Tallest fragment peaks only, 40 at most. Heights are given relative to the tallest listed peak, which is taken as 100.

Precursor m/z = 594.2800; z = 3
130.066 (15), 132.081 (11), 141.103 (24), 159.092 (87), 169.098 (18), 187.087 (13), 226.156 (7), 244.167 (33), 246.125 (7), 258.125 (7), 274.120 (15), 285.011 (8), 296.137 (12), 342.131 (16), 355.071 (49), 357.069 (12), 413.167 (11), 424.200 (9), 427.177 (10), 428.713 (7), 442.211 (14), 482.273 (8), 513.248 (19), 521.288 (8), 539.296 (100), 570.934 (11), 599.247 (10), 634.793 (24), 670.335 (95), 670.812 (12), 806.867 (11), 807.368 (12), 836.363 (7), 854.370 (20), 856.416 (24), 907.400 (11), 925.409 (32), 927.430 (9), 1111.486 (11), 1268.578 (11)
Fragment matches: y2 = 244.167 | y4 = 482.273 | y5 = 539.296 | y6 = 670.335 | y7 = 856.416 | y7++ = 428.713 | y11 = 1268.578 | y11++ = 634.793 | y14++ = 806.867 | b2 = 169.098 | b4 = 442.211 | b5 = 513.248 | b8 = 854.370 | b9 = 925.409 | b10 = 1111.486 | y2-H2O = 226.156 | y5-H2O = 521.288 | b4-H2O = 424.200 | b8-H2O = 836.363 | b9-H2O = 907.400 | a2 = 141.103 | internal SW-CO = 246.125 | internal WA = 258.125 | internal SW = 274.120 | internal GTH = 296.137 | internal PED = 342.131 | internal APED = 413.167 | internal MGTH = 427.177 | internal PEDAW = 599.247 | imm. W = 159.092 | y14++ M+1 = 807.368
Peptide: APSWAPEDAWMGTHPK
Estimated confidence: confident
Formula: C81H113N21O23S | Theoretical neutral mass: 1779.8039 Da | Matched intensity: 83% | Backbone bonds with an ion: 9 of 15 | Source protein: tRNA-splicing endonuclease subunit Sen15 (TSEN15, Q8WW01) | Residues whose order the peaks leave open: A1-P2, S3-W4, P6-D8, T13-H14, P15-K16

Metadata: The sample analysed here came from Homo sapiens. The technique used to fragment the peptides was HCD.